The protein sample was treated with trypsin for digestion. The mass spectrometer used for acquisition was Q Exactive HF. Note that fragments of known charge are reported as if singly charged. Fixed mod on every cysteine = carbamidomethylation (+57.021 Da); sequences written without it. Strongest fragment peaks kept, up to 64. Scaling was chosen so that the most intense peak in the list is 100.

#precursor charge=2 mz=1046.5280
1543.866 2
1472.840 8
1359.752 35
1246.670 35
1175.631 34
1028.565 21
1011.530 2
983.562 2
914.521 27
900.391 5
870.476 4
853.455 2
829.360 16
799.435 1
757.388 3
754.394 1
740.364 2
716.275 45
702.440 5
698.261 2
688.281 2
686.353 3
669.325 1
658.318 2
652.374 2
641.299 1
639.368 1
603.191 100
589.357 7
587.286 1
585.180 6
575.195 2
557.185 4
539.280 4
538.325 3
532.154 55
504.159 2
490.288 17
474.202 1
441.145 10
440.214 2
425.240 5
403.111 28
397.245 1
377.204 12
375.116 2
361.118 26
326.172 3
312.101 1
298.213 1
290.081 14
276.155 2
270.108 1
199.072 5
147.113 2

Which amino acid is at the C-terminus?
Lysine, written K.

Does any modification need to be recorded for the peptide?
No, none to report.

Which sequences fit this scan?
QMCEAILAFNPDLVITEK, very strong, 99%

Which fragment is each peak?
147.113 y(1); 276.155 y(2); 290.081 int CE; 298.213 int AIL; 326.172 int PDL; 361.118 int CEA; 377.204 y(3); 403.111 b(3)-NH3; 425.240 int PDLV; 440.214 int NPDL; 474.202 int CEAI; 490.288 y(4); 532.154 b(4)-NH3; 538.325 int PDLVI; 589.357 y(5); 603.191 b(5)-NH3; 639.368 int PDLVIT; 702.440 y(6); 716.275 b(6)-NH3; 829.360 b(7)-NH3; 900.391 b(8)-NH3; 914.521 y(8); 1011.530 y(9)-NH3; 1028.565 y(9); 1175.631 y(10); 1246.670 y(11); 1359.752 y(12); 1472.840 y(13); 1543.866 y(14)

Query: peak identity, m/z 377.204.
The ion at m/z 377.204 is y(3), corresponding to the last 3 residues (TEK), charge 1+.